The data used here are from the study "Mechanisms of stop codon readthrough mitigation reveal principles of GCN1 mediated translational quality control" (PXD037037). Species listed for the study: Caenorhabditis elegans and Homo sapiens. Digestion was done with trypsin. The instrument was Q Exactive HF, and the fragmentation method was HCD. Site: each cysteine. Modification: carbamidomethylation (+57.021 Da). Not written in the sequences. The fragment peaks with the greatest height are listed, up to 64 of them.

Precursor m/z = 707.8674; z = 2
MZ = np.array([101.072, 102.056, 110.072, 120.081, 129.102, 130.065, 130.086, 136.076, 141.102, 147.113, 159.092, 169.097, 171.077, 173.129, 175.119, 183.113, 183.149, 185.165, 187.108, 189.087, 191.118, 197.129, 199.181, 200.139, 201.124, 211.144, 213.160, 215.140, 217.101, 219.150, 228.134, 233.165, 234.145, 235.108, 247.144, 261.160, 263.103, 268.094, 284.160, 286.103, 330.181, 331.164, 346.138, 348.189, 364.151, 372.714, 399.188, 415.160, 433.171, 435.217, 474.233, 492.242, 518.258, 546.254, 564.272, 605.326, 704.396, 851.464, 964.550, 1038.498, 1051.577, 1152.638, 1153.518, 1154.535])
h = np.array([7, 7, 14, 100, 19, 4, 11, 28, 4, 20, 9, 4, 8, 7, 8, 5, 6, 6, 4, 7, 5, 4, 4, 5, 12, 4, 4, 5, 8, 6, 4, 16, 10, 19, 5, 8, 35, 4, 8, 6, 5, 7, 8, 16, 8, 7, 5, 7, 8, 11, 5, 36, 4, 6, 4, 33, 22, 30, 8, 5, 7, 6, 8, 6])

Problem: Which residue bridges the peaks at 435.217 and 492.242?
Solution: The interval measures 57.025 and matches glycine (G), residue mass 57.021.

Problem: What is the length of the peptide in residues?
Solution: It has 13 residues.

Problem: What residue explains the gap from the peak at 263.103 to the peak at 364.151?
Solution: A difference of 101.048 is observed; it matches threonine (T), residue mass 101.048.

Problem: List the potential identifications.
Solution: FDTSLFVLGSNSK (confidence 99%)

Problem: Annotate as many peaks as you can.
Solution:
y1 147.11
y2 234.15
y3 348.19
y4 435.22
y5 492.24
y6 605.33
y7 704.40
y8 851.46
y9 964.55
y10 1051.58
y11 1152.64
b2 263.10
b3 364.15
b5 564.27
y1-H2O 129.10
y1-NH3 130.09
y3-H2O 330.18
y3-NH3 331.16
y5-H2O 474.23
b3-H2O 346.14
b4-H2O 433.17
b5-H2O 546.25
a2 235.11
int TS-H2O 171.08
int SL-CO 173.13
int SL-H2O 183.11
int VL-CO 185.17
int TS 189.09
int SL 201.12
int VL 213.16
int FV-CO 219.15
int LF-CO 233.17
int FV 247.14
int LF 261.16
immonium F 120.08

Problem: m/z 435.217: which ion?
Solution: m/z 435.217 is labelled y4, which refers to the last 4 residues (SNSK), charge 1+.